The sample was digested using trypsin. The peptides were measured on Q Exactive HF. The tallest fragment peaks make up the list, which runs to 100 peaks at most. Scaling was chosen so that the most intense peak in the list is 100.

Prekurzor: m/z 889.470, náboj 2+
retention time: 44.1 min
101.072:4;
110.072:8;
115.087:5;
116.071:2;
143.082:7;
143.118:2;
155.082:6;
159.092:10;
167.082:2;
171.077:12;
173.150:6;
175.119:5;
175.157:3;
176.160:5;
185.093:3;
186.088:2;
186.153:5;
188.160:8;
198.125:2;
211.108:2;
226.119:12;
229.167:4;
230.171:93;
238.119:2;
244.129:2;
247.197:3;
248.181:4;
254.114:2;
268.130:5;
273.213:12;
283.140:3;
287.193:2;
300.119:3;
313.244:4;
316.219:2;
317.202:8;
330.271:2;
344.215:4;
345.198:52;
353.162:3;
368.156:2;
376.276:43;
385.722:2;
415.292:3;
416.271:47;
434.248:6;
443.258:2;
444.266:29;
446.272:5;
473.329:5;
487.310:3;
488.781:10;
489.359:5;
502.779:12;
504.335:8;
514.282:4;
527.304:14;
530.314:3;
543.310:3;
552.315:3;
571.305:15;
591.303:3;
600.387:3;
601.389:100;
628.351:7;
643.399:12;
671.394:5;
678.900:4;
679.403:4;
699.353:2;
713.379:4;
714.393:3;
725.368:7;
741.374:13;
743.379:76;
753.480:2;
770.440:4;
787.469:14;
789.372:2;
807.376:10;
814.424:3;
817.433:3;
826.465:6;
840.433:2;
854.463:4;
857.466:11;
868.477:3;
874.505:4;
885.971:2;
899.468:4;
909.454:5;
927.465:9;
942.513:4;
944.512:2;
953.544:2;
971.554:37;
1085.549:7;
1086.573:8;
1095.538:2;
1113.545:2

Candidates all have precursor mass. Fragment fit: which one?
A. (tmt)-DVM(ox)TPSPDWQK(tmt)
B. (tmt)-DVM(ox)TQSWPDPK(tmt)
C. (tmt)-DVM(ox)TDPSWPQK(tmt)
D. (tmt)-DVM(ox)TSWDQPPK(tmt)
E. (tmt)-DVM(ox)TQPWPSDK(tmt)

(C)
The matched b and y ions number 6 for A, 6 for B, 11 for C, 6 for D and 5 for E.

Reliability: very strong
Ion assignments: {"y(3)": 601.389, "intact tag": 230.171, "b(5)-CH4SO": 743.379, "b(1)": 345.198, "a(2)": 416.271, "y(1)": 376.276, "y(6)": 971.554, "b(2)": 444.266, "y(4)": 787.469, "b(3)-CH4SO": 527.304, "int. PQ": 226.119, "y(5)-NH3": 857.466, "b(5)": 807.376, "W immonium": 159.092, "b(7)-CH4SO": 927.465, "y(2)": 504.335, "y(7)": 1086.573, "a(1)": 317.202, "b(4)-CH4SO": 628.351, "y(4)-NH3": 770.440, "y(5)": 874.505, "Q immonium": 101.072, "b(3)": 591.303, "int. DPS": 300.119, "y(2)-NH3": 487.310, "int. PS": 185.093, "int. PQ-CO": 198.125, "b(8)-CH4SO": 1113.545, "b(6)-CH4SO": 840.433, "int. PS-H2O": 167.082, "y(6)-H2O": 953.544, "b(5)-H2O": 789.372}